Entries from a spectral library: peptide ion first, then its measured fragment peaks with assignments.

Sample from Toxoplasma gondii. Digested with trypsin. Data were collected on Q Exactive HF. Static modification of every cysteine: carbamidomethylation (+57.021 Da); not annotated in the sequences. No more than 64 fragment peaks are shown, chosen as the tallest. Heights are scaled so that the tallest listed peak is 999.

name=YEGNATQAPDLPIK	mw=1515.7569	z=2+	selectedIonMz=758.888
110.071: 197;
112.299: 110;
126.070: 111;
129.102: 138 <y1-H2O+>;
136.063: 154;
136.076: 464 <immonium Y>;
147.112: 210 <y1+>;
173.128: 108;
234.123: 161;
237.136: 130;
243.107: 121 <internal GNA>;
244.092: 155;
265.118: 391 <a2+>;
293.112: 122 <b2+>;
296.100: 999;
304.046: 571;
357.250: 434 <y3+>;
470.332: 330 <y4+>;
523.325: 124;
682.410: 359 <y6+>;
683.428: 157;
721.077: 175;
722.365: 164;
753.448: 220 <y7+>;
864.491: 160;
938.432: 223;
943.605: 122;
955.524: 167;
982.554: 367 <y9+>;
1037.510: 139;
1038.505: 195;
1175.562: 251
P(correct): 0.99

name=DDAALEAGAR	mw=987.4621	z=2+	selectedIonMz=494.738
70.066: 302;
72.081: 124;
81.707: 72;
84.045: 81 <immonium E-H2O>;
84.096: 64;
86.097: 372 <immonium L/I>;
88.040: 163 <a1+>;
102.056: 93 <immonium E>;
108.165: 73;
110.072: 81;
115.086: 92;
120.081: 587;
133.061: 87;
136.062: 294;
152.056: 115;
175.119: 251 <y1+>;
178.862: 78;
185.055: 321;
203.066: 272 <a2+>;
210.393: 456;
210.417: 239;
230.115: 84;
231.061: 826 <b2+>;
267.112: 82;
274.103: 130 <a3+>;
302.099: 909 <b3+>;
303.179: 154 <y3+>;
304.035: 145;
327.129: 130;
373.135: 298 <b4+>;
374.214: 546 <y4+>;
459.236: 90;
503.257: 832 <y5+>;
545.266: 206;
547.262: 77;
609.263: 89;
614.291: 138;
616.342: 999 <y6+>;
687.380: 597 <y7+>;
758.414: 252 <y8+>
P(correct): 0.99

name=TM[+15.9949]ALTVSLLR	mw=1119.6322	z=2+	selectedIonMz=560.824
84.045: 75;
86.097: 408 <immonium L/I>;
96.947: 40;
100.253: 42;
102.055: 66;
111.503: 46;
120.081: 195;
120.432: 47;
123.117: 65;
129.102: 65;
147.113: 69;
148.060: 70;
150.055: 190;
151.062: 157;
157.097: 48;
173.128: 536 <internal TV-CO>;
175.119: 87 <y1+>;
183.114: 45 <internal TV-H2O>;
185.092: 156 <b2-CH4SO+>;
191.085: 54;
201.124: 140 <internal TV>;
214.053: 489;
216.122: 63;
231.079: 60 <b2-H2O+>;
233.167: 47;
249.089: 299 <b2+>;
255.147: 47;
256.128: 88 <b3-CH4SO+>;
260.196: 50;
302.118: 69 <b3-H2O+>;
304.034: 135;
320.126: 429 <b3+>;
346.149: 524;
385.252: 46;
403.527: 42;
404.803: 48;
433.207: 53 <b4+>;
488.319: 145 <y4+>;
514.297: 73;
528.821: 68 <parent-CH4SO++>;
578.955: 46;
587.384: 166 <y5+>;
688.434: 669 <y6+>;
722.050: 61;
734.989: 55;
790.398: 87;
801.527: 384 <y7+>;
872.553: 999 <y8+>;
919.437: 148;
1013.619: 47
P(correct): 0.99